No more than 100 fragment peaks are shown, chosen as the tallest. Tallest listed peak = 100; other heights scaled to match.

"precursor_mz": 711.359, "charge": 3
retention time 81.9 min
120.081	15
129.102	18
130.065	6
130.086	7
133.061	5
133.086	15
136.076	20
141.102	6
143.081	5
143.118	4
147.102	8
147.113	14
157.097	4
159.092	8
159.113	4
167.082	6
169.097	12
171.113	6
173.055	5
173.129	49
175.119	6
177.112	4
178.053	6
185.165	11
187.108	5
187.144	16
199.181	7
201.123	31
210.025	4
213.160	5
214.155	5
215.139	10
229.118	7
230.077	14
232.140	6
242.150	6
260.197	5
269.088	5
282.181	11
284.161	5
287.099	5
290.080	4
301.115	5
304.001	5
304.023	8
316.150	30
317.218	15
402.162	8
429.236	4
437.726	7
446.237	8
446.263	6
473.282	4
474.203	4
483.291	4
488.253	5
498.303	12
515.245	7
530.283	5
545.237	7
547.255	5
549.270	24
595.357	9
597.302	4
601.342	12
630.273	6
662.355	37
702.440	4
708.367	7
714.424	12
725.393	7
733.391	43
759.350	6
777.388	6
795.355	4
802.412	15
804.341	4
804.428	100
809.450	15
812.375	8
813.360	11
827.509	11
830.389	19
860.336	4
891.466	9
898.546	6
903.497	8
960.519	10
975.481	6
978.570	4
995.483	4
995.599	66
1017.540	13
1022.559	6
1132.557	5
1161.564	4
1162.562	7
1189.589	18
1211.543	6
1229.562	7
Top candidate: SLDLTDNALGDGGVAALCEGLK
Confidence: very high, 99%
Could also be: none found
Calculated mass: 2131.0467 Da; Intensity explained: 55%; Bonds covered: 19 of 21; Protein: NACHT, LRR and PYD domains-containing protein 5 (NLRP5, P59047); Location: 1069-1090; Observed mass: 2131.055 Da
Peak annotations:
804.428,y_8
173.129,a_2
733.391,y_7
662.355,y_6
201.123,b_2
316.150,b_3
549.270,y_5
830.389,b_8
1189.589,y_13
129.102,y_1-H2O
187.144,int. LT-CO
317.218,y_3
147.113,y_1
230.077,int. DN
1017.540,y_11
813.360,b_8-NH3
960.519,y_10
215.139,int. LT
402.162,int. TDNA
903.497,y_9
812.375,b_8-H2O
229.118,int. LD
130.086,y_1-NH3
1229.562,b_13
171.113,int. LG
446.263,y_4
1211.543,b_13-H2O
242.150,int. ALG
759.350,b_7
287.099,int. GDGG
143.081,int. AA
1132.557,y_12
260.197,y_2
173.055,int. GD
530.283,b_5
301.115,int. DNA
429.236,b_4
143.118,int. LG-CO
157.097,int. GV
159.113,y_3++
290.080,int. CEG

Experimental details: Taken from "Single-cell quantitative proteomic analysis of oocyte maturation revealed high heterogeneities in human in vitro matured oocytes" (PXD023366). Organism of origin: Homo sapiens. Single oocytes lysed in RapiGest, reduced with DTT, alkylated with iodoacetamide, digested with trypsin, desalted on StageTips; label-free LC-MS/MS on a Q Exactive HF. Experimental condition: material: oocyte (single cell); time: germinal vesicle stage; treatment: none (immature). The peptides come from proteins digested with trypsin. How were the spectra acquired? On Q Exactive HF, using HCD.